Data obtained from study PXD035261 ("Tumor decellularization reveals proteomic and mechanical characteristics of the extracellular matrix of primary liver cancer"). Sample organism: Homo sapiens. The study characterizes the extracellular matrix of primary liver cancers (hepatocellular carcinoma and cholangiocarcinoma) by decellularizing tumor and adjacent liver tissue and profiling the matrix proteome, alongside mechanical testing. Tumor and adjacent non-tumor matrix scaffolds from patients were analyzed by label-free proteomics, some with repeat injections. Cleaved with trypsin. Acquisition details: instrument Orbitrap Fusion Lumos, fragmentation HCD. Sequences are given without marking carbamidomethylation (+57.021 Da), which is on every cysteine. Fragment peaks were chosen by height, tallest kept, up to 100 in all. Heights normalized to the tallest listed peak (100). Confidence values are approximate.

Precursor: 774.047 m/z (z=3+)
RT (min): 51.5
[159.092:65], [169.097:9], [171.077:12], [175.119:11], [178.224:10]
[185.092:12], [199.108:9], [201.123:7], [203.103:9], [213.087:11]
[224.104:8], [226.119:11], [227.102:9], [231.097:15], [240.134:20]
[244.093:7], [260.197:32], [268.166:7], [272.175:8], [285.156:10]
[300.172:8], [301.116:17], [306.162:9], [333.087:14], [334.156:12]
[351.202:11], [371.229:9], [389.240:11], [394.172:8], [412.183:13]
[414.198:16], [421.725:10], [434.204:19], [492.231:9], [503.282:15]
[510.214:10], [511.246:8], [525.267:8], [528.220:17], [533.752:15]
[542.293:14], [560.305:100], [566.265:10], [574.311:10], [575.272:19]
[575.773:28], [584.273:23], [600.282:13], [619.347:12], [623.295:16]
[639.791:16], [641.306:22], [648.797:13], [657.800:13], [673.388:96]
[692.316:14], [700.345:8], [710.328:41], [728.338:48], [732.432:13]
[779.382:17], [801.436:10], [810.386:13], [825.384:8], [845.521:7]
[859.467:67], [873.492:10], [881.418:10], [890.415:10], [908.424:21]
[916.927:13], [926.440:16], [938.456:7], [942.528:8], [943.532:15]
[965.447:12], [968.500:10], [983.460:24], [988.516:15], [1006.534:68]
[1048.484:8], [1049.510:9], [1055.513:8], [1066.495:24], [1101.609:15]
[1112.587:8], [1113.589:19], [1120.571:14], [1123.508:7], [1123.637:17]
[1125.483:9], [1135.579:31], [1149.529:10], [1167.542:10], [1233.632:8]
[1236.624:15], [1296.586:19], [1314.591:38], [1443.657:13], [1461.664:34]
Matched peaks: 560.305 -> y5+, 673.388 -> y6+, 1006.534 -> y8+, 859.467 -> y7+, 159.092 -> imm(W), 728.338 -> b7+, 710.328 -> b7-H2O+, 1314.591 -> b13+, 1461.664 -> b14+, 260.197 -> y2+, 1135.579 -> y9+, 1066.495 -> b11-H2O+, 983.460 -> b10+, 584.273 -> b12-H2O++, 641.306 -> b6+, 908.424 -> b9-H2O+, 1296.586 -> b13-H2O+, 301.116 -> internal-GNE, 528.220 -> b5+, 926.440 -> b9+, 414.198 -> internal-LGNE, 623.295 -> b6-H2O+, 503.282 -> y4+, 988.516 -> y8-H2O+, 1236.624 -> y10+, 231.097 -> internal-TE, 533.752 -> b11-H2O++, 542.293 -> y5-H2O+, 648.797 -> b13-H2O++, 1443.657 -> b14-H2O+, 657.800 -> b13++, 185.092 -> internal-SP, 334.156 -> internal-FW, 965.447 -> b10-H2O+, 389.240 -> y3+, 213.087 -> internal-TE-H2O, 285.156 -> internal-LGN, 510.214 -> b5-H2O+, 421.725 -> y7-NH3++, 1167.542 -> b12-H2O+, 492.231 -> b10++, 306.162 -> internal-FW-CO, 371.229 -> y3-H2O+, 203.103 -> internal-TT, 199.108 -> internal-PT, 300.172 -> internal-WL, 825.384 -> b8+, 700.345 -> a7+, 272.175 -> internal-WL-CO, 201.123 -> internal-LS, 244.093 -> internal-NE
Leading candidate: EGFGHLSPTGTTEFWLGNEKI
Estimated probability: 99%
Not ruled out: -
PTMs: none; Chemical formula: C106H154N26O33; Calculated monoisotopic mass: 2319.1172 Da; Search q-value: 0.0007; Order not shown by the fragments: E1-H5, K20-I21